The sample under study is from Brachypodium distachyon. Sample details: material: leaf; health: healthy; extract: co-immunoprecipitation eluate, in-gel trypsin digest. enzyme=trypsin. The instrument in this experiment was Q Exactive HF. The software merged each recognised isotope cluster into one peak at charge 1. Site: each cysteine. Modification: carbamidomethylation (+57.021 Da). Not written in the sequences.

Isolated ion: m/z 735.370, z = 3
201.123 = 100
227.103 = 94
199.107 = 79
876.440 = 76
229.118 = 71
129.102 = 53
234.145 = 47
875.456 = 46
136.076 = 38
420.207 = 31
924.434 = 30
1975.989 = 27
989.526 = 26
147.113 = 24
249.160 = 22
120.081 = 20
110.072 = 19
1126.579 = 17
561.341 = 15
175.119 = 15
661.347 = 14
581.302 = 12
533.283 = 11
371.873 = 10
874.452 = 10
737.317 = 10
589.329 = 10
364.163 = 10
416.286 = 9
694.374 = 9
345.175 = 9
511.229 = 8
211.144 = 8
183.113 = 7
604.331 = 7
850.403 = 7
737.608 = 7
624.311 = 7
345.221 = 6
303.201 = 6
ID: VEPEPEHFLHLSQGALGESK
ID confidence: very high, 99%
Modifications: none; Bond coverage: 11 of 19; Source protein: C2H2-type domain-containing protein (LOC100835633, I1HFN9)
Identified fragments: 110.072 is imm H, 120.081 is imm F, 129.102 is y1-H2O, 147.113 is y1, 199.107 is int EP-CO, 201.123 is a2, 227.103 is int EP, 229.118 is b2, 234.145 is y2, 345.175 is y3-H2O, 364.163 is int PEH, 420.207 is y4, 511.229 is int PEHF, 533.283 is y5, 604.331 is y6, 624.311 is int PEHFL, 661.347 is y7, 875.456 is y16²⁺, 876.440 is y9, 989.526 is y10, 1126.579 is y11, 1975.989 is y18